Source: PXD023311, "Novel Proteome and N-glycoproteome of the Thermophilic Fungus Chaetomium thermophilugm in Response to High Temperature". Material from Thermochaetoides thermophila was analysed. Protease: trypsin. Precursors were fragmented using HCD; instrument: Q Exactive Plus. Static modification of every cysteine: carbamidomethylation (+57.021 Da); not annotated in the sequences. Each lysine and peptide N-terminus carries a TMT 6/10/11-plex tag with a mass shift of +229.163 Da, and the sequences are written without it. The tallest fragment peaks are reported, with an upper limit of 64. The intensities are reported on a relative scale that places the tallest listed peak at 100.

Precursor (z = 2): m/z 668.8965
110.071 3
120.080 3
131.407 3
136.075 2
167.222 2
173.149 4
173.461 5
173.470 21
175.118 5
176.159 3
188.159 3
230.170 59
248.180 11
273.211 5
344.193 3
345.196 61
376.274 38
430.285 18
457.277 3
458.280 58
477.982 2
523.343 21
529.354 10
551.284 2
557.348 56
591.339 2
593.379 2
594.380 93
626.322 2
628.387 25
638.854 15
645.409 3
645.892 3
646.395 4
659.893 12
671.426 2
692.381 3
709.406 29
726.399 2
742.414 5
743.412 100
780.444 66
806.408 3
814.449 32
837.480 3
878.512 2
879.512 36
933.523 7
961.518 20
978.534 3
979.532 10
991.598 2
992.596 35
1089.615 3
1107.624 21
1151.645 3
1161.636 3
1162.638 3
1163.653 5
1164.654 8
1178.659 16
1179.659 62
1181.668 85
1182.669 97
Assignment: DLVADAFK - 0.99
Chemical formula: C56[13C]8H103N11[15N]2O17 | Precursor error: -1.5 ppm | Bonds covered: 7 of 7 | Species: Chaetomium thermophilum
Assignments:
F immonium	120.080
tag ion	230.170
b1	345.196
y1	376.274
a2	430.285
b2	458.280
y2	523.343
a3	529.354
b3	557.348
y3	594.380
b4	628.387
parent-H2O++	659.893
y4-NH3	692.381
y4	709.406
b5	743.412
y5	780.444
b6	814.449
y6	879.512
a7	933.523
b7	961.518
y7	992.596